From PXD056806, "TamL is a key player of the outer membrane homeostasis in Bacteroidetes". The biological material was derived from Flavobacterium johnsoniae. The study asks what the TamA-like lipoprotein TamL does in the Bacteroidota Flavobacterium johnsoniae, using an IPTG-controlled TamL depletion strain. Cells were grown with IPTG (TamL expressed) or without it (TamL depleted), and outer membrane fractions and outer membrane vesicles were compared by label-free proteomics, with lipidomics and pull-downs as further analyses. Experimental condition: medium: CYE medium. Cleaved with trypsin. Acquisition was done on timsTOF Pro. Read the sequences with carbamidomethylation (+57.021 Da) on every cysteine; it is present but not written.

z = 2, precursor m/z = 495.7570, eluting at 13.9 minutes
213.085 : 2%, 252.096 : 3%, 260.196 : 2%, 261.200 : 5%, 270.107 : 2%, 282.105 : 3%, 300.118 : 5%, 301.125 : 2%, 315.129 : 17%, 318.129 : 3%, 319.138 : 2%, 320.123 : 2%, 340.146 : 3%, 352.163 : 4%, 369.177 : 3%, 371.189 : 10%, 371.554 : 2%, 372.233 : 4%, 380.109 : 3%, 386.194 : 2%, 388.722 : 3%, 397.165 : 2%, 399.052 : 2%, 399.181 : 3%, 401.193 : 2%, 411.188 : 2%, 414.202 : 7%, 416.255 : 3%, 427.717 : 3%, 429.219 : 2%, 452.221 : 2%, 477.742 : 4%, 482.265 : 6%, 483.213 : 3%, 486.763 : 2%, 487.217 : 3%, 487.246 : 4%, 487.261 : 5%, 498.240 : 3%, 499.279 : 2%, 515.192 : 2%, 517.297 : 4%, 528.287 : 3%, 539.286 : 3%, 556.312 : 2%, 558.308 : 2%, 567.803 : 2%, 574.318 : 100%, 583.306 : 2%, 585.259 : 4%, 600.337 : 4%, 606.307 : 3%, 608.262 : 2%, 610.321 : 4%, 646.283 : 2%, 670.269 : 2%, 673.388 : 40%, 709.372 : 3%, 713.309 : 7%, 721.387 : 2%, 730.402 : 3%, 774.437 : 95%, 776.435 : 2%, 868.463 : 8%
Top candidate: SETVGQEIK 0.99
Molecular formula: C41H71N11O17 | Explained intensity: 63% | Neutral mass: 989.499 Da | Order not fixed by the main ion series: S1-E2, Q6-E7, I8-K9
Ions assigned: 260.196 = y2, 300.118 = b3-18, 315.129 = internal GQE, 318.129 = b3, 487.246 = p-17(2+), 517.297 = y4, 556.312 = y5-18, 574.318 = y5, 673.388 = y6, 713.309 = b7-18, 774.437 = y7